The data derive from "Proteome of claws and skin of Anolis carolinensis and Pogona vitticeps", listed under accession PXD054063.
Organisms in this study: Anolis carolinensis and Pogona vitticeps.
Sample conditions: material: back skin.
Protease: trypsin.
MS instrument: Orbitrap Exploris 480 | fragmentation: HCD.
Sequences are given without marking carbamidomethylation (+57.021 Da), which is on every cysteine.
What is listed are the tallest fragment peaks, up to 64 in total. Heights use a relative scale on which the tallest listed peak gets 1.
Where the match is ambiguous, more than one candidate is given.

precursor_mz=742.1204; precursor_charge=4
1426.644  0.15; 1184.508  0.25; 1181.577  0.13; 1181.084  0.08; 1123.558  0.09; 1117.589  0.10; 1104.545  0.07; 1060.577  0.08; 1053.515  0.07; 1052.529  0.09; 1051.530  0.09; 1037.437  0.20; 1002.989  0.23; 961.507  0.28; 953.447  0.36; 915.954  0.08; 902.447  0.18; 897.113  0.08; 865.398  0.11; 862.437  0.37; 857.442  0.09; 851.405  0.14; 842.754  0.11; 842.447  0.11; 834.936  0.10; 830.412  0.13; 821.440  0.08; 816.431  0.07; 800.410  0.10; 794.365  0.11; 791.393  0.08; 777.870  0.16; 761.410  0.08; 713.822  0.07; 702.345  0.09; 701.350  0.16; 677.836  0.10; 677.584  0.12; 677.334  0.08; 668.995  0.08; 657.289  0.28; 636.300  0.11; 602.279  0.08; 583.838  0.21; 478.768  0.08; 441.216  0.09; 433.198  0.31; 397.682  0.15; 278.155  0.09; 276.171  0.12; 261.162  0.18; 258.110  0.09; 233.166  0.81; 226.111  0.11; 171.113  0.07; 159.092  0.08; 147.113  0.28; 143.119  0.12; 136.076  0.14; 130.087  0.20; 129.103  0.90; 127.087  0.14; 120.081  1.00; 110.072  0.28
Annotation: no assignments
Proposed sequence: no peptide assigned
Precursor neutral mass: 2964.452 Da